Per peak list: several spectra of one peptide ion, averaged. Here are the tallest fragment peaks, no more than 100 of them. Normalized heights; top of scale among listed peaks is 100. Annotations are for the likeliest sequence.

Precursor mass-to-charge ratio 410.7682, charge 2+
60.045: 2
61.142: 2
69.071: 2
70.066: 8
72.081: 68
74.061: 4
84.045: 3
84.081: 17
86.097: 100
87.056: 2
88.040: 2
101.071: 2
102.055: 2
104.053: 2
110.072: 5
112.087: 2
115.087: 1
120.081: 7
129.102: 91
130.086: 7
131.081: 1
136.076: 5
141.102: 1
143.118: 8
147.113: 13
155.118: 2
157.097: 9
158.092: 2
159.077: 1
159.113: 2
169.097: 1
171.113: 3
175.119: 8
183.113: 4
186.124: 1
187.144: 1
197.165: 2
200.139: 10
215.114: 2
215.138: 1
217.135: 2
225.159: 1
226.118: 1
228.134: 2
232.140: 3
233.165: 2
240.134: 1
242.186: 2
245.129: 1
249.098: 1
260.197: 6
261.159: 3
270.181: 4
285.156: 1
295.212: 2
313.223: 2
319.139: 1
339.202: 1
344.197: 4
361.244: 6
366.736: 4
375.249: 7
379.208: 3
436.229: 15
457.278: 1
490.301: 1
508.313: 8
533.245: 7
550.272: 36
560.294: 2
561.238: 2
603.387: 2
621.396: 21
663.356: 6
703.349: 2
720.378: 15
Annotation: 74.06 (Imm-T), 84.08 (Imm-K-17), 86.10 (Imm-L/I), 120.08 (Imm-F), 129.10 (y1-18), 130.09 (y1-17), 147.11 (y1), 183.11 (b2-17), 200.14 (b2), 242.19 (y2-18), 260.20 (y2), 295.21 (b3-18), 313.22 (b3), 361.24 (y3), 366.74 (y6-17^2+), 375.25 (y6^2+), 490.30 (y4-18), 508.31 (y4), 603.39 (y5-18), 621.40 (y5)
Putative IDs:
1) AKLFTLK | 99%
Mods: none
Elemental formula: C40H69N9O9
Protein: Putrescine-binding periplasmic protein PotF (potF, P31133)
Protein positions: 343-349
Organism: Escherichia coli
Residues whose order the peaks leave open: none

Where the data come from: The sample was sourced from Escherichia coli. Ion dissociation was performed by HCD.